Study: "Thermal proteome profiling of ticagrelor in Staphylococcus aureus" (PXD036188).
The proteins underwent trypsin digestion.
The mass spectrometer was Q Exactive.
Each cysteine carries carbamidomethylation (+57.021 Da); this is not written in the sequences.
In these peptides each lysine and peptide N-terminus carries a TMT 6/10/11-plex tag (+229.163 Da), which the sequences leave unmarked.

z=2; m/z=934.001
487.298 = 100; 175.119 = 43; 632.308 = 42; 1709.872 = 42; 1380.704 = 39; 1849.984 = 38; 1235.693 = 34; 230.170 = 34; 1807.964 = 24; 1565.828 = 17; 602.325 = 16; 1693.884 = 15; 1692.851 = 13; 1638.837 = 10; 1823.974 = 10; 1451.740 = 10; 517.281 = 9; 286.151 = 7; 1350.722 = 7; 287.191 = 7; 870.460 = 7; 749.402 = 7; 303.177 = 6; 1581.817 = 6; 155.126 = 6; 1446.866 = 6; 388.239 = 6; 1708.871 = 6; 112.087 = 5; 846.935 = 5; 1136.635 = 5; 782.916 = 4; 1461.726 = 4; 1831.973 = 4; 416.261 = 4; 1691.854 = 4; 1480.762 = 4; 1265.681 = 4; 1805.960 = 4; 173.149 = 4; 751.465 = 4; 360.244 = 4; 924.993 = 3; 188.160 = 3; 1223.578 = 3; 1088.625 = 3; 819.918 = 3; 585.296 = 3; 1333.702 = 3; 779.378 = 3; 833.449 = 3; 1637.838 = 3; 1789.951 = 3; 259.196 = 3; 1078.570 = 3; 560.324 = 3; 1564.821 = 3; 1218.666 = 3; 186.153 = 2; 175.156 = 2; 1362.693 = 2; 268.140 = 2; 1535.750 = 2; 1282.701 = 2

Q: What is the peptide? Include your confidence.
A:
- GTEDFKEDAIQR - firm, 99%

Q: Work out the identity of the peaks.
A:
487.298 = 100 y4+; 175.119 = 43 y1+; 632.308 = 42 b4+; 1709.872 = 42 unassigned; 1380.704 = 39 b8+; 1849.984 = 38 unassigned; 1235.693 = 34 y8+; 230.170 = 34 cleaved tag; 1807.964 = 24 unassigned; 1565.828 = 17 unassigned; 602.325 = 16 y5+; 1693.884 = 15 unassigned; 1692.851 = 13 unassigned; 1638.837 = 10 unassigned; 1823.974 = 10 unassigned; 1451.740 = 10 b9+; 517.281 = 9 b3+; 286.151 = 7 y2-NH3+; 1350.722 = 7 y9+; 287.191 = 7 b1+; 870.460 = 7 unassigned; 749.402 = 7 int EDFK; 303.177 = 6 y2+; 1581.817 = 6 unassigned; 155.126 = 6 unassigned; 1446.866 = 6 unassigned; 388.239 = 6 b2+; 1708.871 = 6 unassigned; 112.087 = 5 Imm-R-NH3; 846.935 = 5 unassigned; 1136.635 = 5 b6+; 782.916 = 4 b10++; 1461.726 = 4 unassigned; 1831.973 = 4 unassigned; 416.261 = 4 y3+; 1691.854 = 4 unassigned; 1480.762 = 4 unassigned; 1265.681 = 4 b7+; 1805.960 = 4 unassigned; 173.149 = 4 unassigned; 751.465 = 4 unassigned; 360.244 = 4 a2+; 924.993 = 3 precursor-H2O++; 188.160 = 3 unassigned; 1223.578 = 3 unassigned; 1088.625 = 3 y7+; 819.918 = 3 unassigned; 585.296 = 3 y5-NH3+; 1333.702 = 3 y9-NH3+; 779.378 = 3 b5+; 833.449 = 3 unassigned; 1637.838 = 3 unassigned; 1789.951 = 3 unassigned; 259.196 = 3 a1+; 1078.570 = 3 unassigned; 560.324 = 3 unassigned; 1564.821 = 3 b10+; 1218.666 = 3 y8-NH3+; 186.153 = 2 unassigned; 175.156 = 2 unassigned; 1362.693 = 2 b8-H2O+; 268.140 = 2 unassigned; 1535.750 = 2 unassigned; 1282.701 = 2 unassigned